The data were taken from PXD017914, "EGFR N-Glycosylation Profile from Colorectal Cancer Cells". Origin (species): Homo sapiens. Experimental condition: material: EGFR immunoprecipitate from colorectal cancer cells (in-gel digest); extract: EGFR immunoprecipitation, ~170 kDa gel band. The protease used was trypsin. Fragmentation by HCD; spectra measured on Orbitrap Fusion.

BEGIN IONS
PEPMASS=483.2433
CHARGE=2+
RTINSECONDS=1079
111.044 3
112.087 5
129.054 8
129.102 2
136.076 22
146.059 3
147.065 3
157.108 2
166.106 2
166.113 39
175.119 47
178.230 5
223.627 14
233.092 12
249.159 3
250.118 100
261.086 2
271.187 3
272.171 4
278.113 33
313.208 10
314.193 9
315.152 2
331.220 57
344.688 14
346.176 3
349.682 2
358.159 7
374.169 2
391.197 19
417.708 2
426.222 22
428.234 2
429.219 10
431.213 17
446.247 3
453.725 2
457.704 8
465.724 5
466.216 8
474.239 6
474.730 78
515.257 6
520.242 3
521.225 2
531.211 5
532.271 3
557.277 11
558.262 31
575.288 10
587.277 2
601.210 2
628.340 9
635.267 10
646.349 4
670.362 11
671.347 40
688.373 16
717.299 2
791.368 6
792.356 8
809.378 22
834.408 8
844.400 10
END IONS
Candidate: NYLEDRR
Match confidence: firm
Modifications: none | Formula: C40H64N14O14 | Calculated mass: 964.4726 Da | Mass error: -0.6 ppm | Explained intensity: 73% | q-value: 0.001 | Source protein: Epidermal growth factor receptor (EGFR, P00533) | Residues: 826-832 | Measured neutral mass: 964.472 Da | Termini: one end was not made by the enzyme | Residues the ladder does not order: none
Assignments: imm R-NH3 (112.087) | imm Y (136.076) | y1-H2O (157.108) | y1 (175.119) | a2 (250.118) | b2-NH3 (261.086) | b2 (278.113) | y2-H2O (313.208) | y2-NH3 (314.193) | y2 (331.220) | y5++ (344.688) | int. LED (358.159) | b3-NH3 (374.169) | b3 (391.197) | y6-NH3++ (417.708) | y6++ (426.222) | y3-H2O (428.234) | y3-NH3 (429.219) | y3 (446.247) | precursor-H2O++ (474.239) | precursor-NH3++ (474.730) | b4 (520.242) | int. YLED (521.225) | y4-H2O (557.277) | y4-NH3 (558.262) | y4 (575.288) | b5 (635.267) | y5-H2O (670.362) | y5-NH3 (671.347) | y5 (688.373) | b6 (791.368) | y6-NH3 (834.408)